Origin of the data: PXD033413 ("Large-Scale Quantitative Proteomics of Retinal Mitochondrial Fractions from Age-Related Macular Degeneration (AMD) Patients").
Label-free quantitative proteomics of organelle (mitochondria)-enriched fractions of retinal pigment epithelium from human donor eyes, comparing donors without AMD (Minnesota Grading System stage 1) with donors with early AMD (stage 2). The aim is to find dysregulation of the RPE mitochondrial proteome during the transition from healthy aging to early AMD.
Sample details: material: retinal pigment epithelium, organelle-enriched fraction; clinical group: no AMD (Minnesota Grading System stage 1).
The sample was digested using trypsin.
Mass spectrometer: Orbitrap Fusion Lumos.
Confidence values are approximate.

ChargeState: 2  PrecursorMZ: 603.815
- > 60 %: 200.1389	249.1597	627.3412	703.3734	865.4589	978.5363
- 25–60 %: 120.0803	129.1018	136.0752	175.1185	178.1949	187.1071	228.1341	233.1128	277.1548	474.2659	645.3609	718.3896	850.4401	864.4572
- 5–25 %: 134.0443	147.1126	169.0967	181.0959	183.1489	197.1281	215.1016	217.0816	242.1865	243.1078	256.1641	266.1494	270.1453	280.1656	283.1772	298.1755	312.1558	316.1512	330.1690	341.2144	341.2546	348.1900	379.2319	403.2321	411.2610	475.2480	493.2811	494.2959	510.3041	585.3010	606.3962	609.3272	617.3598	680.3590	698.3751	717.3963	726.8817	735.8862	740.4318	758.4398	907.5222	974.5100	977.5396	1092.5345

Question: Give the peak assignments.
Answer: 134.0443 = y(1) +D, 233.1128 = y(2) +V, 277.1548 = b(2) +YI, 348.1900 = b(3) +A, 645.3609 = b(6) +PTV, 758.4398 = b(7) +L, 974.5100 = b(9) +TD, 215.1016 = y(2)-H2O, 627.3412 = b(6)-H2O, 740.4318 = b(7)-H2O, 249.1597 = a(2), 617.3598 = a(6), 270.1453 = APT internal, 280.1656 = PTV-H2O internal, 298.1755 = PTV internal, 316.1512 = TDV internal, 411.2610 = PTVL internal, 136.0752 = imm Y

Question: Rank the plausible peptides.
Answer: {"YIAPTVLTDVD": "99%"}

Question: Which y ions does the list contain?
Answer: y1 and y2.

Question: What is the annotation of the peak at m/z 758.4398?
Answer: The peak at m/z 758.4398 is assigned to b(7), which represents the first 7 residues (YIAPTVL), charge 1+.